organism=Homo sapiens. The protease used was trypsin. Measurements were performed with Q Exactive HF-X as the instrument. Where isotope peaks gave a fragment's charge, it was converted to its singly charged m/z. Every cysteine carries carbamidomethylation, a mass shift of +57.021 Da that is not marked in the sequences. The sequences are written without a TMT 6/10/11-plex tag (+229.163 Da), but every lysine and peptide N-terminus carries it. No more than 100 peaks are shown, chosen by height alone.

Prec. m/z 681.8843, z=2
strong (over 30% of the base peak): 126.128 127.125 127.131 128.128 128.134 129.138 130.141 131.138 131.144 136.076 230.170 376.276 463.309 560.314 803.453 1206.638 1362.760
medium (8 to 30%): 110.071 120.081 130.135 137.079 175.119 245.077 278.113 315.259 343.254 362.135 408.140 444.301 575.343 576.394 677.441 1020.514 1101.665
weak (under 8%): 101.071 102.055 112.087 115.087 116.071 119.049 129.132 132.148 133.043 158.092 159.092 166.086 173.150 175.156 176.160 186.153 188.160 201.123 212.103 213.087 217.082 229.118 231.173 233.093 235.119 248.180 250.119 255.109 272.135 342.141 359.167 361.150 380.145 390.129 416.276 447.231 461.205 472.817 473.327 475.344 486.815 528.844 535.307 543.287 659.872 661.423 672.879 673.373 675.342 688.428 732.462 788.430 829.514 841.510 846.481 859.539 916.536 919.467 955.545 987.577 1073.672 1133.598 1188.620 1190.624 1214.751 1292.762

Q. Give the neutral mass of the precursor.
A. Take the m/z, subtract 1.00728, multiply what remains by 2, and you get 1361.754 Da.

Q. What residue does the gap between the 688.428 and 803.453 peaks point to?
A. Between the peaks lies a gap of 115.025, matching aspartate (D), for which the residue mass is 115.027.

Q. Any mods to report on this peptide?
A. The answer is no.

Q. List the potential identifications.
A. LTMLDIASNR (prob. 99%)

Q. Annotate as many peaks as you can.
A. 175.119 -> y1, 447.231 -> y4, 560.314 -> y5, 675.342 -> y6, 788.430 -> y7, 919.467 -> y8, 1020.514 -> y9, 343.254 -> b1, 444.301 -> b2, 575.343 -> b3, 688.428 -> b4, 803.453 -> b5, 916.536 -> b6, 987.577 -> b7, 158.092 -> y1-NH3, 272.135 -> y2-NH3, 359.167 -> y3-NH3, 543.287 -> y5-NH3, 315.259 -> a1, 672.879 -> parent-H2O 2+, 1362.760 -> parent, 461.205 -> int(TMLD), 112.087 -> imm(R-NH3), 230.170 -> cleaved tag, 126.128 -> reporter ion, 127.125 -> reporter ion, 127.131 -> reporter ion, 128.128 -> reporter ion, 128.134 -> reporter ion, 129.132 -> reporter ion, 129.138 -> reporter ion, 130.135 -> reporter ion, 130.141 -> reporter ion, 131.138 -> reporter ion, 131.144 -> reporter ion, 132.148 -> reporter ion isotope, 231.173 -> cleaved tag isotope

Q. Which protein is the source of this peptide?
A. Protein phosphatase 1 regulatory subunit 7 (PPP1R7, Q15435), residues 276 to 285.

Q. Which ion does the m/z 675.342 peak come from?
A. m/z 675.342 is assigned as y6, that is, the last 6 residues (DIASNR), charge 1+.

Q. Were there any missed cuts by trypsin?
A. It has none.

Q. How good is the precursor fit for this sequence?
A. Compared with the calculated m/z (681.8843), the error amounts to +0.1 ppm.